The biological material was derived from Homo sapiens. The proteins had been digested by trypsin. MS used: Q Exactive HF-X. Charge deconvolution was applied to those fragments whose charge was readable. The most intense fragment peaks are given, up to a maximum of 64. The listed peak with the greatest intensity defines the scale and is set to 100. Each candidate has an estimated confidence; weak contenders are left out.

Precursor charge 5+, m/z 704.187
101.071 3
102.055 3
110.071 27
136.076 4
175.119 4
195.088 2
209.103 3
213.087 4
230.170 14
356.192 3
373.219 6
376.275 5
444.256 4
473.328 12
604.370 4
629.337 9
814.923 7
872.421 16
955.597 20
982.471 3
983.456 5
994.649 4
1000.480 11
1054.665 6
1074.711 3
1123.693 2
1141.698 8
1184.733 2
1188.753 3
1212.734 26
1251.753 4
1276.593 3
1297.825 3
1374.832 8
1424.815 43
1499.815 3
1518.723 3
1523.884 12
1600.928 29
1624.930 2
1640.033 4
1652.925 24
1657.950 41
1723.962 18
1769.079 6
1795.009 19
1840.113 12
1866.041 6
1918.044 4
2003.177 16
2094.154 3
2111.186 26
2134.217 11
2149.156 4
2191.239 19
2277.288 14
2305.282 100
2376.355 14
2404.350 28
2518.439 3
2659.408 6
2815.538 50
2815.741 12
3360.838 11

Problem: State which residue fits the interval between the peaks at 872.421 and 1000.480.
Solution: The step is 128.059; glutamine (Q) has residue mass 128.059 and matches it.

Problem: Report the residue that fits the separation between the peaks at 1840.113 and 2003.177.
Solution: The spacing comes out at 163.064. That corresponds to tyrosine (Y), residue mass 163.063.

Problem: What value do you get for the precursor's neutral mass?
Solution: 3515.899 Da, from (m/z − 1.00728) × 5.

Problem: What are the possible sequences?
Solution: [TMT6plex]-AGIPK[TMT6plex]EEVK[TMT6plex]EAYMGNVLQGGEGQAPTR (secure)

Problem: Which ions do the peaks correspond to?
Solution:
- imm. Q, 101.071
- imm. E, 102.055
- imm. Y, 136.076
- y1, 175.119
- intact tag, 230.170
- y3-NH3, 356.192
- y3, 373.219
- y4, 444.256
- y6, 629.337
- y9, 872.421
- y10-H2O, 982.471
- y10-NH3, 983.456
- y10, 1000.480
- b6, 1054.665
- b9, 1640.033
- b10, 1769.079
- b11, 1840.113
- b12, 2003.177
- b13, 2134.217
- b14, 2191.239
- a15, 2277.288
- b15, 2305.282
- a16, 2376.355
- b16, 2404.350